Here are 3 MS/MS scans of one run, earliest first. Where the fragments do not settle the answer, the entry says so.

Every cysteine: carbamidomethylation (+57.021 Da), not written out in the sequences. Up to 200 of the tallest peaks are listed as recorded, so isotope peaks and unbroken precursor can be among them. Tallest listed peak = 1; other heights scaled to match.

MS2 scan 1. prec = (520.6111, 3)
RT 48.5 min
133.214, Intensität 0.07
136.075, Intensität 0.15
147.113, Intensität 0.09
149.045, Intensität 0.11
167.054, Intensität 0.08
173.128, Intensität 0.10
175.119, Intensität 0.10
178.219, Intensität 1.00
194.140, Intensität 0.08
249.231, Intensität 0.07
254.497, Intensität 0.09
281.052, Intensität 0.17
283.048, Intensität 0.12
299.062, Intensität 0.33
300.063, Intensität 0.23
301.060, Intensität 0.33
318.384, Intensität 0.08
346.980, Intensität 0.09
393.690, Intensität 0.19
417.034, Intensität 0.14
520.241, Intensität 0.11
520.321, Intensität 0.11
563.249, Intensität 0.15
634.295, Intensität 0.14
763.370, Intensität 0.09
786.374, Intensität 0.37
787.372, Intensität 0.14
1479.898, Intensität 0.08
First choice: no reliable match

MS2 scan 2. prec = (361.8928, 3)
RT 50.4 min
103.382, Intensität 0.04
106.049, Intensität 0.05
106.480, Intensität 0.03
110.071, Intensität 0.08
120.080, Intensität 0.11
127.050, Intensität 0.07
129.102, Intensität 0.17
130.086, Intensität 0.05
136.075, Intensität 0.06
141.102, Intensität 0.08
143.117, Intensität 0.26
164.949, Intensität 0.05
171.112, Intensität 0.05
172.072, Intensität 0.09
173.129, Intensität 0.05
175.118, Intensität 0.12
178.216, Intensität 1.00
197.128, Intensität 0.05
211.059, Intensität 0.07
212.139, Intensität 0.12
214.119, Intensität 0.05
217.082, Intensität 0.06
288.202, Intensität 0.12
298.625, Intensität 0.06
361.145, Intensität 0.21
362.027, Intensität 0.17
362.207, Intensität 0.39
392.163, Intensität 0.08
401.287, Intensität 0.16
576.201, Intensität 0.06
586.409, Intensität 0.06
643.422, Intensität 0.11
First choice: GIGNVK(+114.04)ILR [very likely]
Formula: C47H86N16O13
Organism: Homo sapiens
Fragment annotation:
a2	143.117
b2	171.112
y1	175.118
y2	288.202
y3	401.287
y4	643.422

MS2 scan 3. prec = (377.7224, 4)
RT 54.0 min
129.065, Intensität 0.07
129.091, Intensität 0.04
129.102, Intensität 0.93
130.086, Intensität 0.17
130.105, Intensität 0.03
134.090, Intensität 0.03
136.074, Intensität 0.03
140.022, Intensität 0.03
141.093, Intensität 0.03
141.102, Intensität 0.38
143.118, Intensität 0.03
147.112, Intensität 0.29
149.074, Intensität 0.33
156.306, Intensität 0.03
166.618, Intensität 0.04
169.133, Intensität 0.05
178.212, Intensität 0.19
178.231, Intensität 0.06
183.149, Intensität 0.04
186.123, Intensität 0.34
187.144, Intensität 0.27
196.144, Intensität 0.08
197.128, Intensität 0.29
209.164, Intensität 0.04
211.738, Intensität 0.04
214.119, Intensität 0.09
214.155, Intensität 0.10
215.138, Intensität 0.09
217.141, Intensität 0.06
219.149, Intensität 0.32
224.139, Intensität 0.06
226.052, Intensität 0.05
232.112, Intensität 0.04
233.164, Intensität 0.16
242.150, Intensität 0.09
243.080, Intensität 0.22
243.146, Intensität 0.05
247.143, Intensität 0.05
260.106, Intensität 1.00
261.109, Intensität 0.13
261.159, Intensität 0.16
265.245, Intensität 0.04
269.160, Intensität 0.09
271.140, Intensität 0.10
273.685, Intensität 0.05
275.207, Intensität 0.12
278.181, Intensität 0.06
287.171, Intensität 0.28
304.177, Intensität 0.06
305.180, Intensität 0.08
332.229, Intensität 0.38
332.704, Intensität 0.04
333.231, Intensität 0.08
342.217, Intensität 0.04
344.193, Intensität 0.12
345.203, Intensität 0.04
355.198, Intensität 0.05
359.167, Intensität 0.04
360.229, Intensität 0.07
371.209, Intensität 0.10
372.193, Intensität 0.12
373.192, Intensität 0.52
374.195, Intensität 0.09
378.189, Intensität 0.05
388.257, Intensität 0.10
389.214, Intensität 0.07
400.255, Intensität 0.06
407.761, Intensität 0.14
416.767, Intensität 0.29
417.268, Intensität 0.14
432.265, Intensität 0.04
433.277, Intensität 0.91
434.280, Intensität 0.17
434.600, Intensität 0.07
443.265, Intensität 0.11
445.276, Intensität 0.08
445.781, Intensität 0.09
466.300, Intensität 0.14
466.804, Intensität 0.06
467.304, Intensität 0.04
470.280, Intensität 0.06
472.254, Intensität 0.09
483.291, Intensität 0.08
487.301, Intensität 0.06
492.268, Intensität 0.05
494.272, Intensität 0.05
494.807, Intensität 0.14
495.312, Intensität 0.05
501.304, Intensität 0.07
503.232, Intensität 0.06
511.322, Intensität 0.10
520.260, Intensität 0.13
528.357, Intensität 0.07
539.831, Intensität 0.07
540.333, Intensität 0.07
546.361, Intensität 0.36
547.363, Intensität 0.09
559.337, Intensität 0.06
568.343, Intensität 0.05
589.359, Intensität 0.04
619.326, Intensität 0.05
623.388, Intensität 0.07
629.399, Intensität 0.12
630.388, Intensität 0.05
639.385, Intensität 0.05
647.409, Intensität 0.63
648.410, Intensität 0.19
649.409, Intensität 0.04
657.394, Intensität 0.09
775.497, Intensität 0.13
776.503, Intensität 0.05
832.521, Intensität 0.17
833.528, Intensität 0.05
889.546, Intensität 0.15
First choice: unassigned

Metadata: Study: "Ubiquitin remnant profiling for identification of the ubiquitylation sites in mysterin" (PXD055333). The sample was sourced from Homo sapiens. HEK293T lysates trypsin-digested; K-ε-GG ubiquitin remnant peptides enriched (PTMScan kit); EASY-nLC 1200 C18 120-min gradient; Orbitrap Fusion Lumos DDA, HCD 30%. The sample: strain: HEK293T; material: cells; genotype: mysterin wild type overexpression; extract: K-ε-GG ubiquitin remnant peptide enrichment. The protease used was trypsin. The fragmentation method was HCD, and the measurements were made on Orbitrap Fusion Lumos.